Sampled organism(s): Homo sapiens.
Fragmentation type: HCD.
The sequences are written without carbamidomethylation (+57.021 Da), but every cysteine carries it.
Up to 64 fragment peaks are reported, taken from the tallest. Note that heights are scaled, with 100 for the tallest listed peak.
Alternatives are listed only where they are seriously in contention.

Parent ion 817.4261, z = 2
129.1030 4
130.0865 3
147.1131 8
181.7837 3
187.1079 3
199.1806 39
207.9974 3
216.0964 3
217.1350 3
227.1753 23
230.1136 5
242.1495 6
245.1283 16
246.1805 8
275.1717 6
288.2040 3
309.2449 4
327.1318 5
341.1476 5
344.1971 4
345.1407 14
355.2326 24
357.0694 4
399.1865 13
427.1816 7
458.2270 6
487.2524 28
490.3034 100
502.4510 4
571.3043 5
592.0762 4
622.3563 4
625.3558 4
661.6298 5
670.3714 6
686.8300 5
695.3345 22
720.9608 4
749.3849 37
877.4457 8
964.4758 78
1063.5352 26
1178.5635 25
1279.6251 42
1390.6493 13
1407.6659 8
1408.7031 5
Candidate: LLQTDVSQGSDPFVK
Posterior probability: 99%
Modifications: none
Formula: C72H116N18O25
Theoretical neutral mass: 1632.8359 Da
Intensity explained: 83%
Bonds covered: 10 of 14
Precursor neutral mass: 1632.838 Da
Fragment ions: 147.1131 [y1], 246.1805 [y2], 490.3034 [y4], 749.3849 [y7], 877.4457 [y8], 964.4758 [y9], 1063.5352 [y10], 1178.5635 [y11], 1279.6251 [y12], 1407.6659 [y13], 227.1753 [b2], 355.2326 [b3], 571.3043 [b5], 670.3714 [b6], 129.1030 [y1-18], 130.0865 [y1-17], 1390.6493 [y13-17], 695.3345 [y13-18^2+], 199.1806 [a2], 187.1079 [internal VS], 216.0964 [internal SQ], 217.1350 [internal PF-28], 230.1136 [internal QT], 242.1495 [internal LQ], 245.1283 [internal PF], 327.1318 [internal QTD-18], 344.1971 [internal PFV], 345.1407 [internal QTD], 458.2270 [internal LQTD]